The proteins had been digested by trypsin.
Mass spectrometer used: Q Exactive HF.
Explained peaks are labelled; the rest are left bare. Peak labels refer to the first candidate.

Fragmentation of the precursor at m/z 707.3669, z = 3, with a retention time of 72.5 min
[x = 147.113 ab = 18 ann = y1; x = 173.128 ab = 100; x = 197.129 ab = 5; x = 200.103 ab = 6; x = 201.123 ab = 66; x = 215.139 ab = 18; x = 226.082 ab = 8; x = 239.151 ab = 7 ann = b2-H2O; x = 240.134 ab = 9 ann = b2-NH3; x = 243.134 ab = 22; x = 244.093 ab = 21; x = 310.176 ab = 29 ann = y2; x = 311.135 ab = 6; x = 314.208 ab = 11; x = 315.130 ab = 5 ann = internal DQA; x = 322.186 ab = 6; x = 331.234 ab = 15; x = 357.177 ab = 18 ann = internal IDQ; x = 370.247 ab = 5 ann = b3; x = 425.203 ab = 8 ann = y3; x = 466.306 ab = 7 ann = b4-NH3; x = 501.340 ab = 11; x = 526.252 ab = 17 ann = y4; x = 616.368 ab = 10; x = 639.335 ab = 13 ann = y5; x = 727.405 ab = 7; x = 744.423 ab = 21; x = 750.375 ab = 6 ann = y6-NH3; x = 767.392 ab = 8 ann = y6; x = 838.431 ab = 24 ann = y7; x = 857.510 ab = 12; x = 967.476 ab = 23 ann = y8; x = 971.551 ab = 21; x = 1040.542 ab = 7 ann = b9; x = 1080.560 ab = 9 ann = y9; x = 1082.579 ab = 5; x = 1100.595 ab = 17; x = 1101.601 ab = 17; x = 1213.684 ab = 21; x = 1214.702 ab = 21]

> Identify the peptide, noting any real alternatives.
QKIIDQANELEAQITDYK
Estimated probability: 0.99
Also possible: none close

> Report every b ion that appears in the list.
b3 and b9.

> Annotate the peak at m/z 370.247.
You are looking at b3 at m/z 370.247, which corresponds to the first 3 residues (QKI), charge 1+.

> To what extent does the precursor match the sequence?
The deviation from the calculated m/z of 707.3672 is -0.4 ppm.

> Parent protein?
DNA gyrase subunit A (gyrA, A0ACD4B600, Microbacterium maritypicum), residues 449 to 466.